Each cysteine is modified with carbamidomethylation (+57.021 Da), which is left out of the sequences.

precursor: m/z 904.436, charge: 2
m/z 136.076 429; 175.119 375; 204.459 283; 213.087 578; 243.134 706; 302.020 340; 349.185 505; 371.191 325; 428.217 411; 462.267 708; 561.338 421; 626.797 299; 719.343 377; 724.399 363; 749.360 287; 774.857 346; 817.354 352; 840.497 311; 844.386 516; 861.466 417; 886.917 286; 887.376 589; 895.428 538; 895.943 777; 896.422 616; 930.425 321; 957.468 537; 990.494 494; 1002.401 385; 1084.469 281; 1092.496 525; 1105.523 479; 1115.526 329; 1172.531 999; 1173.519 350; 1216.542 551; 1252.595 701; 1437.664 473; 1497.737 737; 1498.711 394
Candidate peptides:
  (fo)-ITQGQFDEHYVLSSR (prob. 75%)
  IT(fo)QGQFDEHYVLSSR (prob. 10%)
The doubt is over which residue is modified.
Protein: Creatine kinase S-type, mitochondrial (CKMT2, P17540)
Protein positions: 150-164
Species: Homo sapiens
Fragment matches (best match): 136.076 is imm(Y); 175.119 is y1; 243.134 is b2; 349.185 is y3; 371.191 is b3; 428.217 is b4; 462.267 is y4; 561.338 is y5; 626.797 is y10(2+); 719.343 is y12(2+); 724.399 is y6; 774.857 is y13-17(2+); 861.466 is y7; 895.428 is prec-18(2+); 990.494 is y8; 1084.469 is b9; 1105.523 is y9; 1252.595 is y10; 1437.664 is y12

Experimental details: Source organism: Homo sapiens. Left ventricular myocardial biopsies from patients with aortic valve stenosis, mitral valve regurgitation and healthy donor hearts were profiled by label-free proteomics to find disease- and sex-specific protein changes. Individual samples were measured on an Orbitrap Fusion, and a pooled reference peptide mix from all groups was measured on a Q Exactive HF-X. Protease: trypsin. For these spectra the fragmentation method was HCD.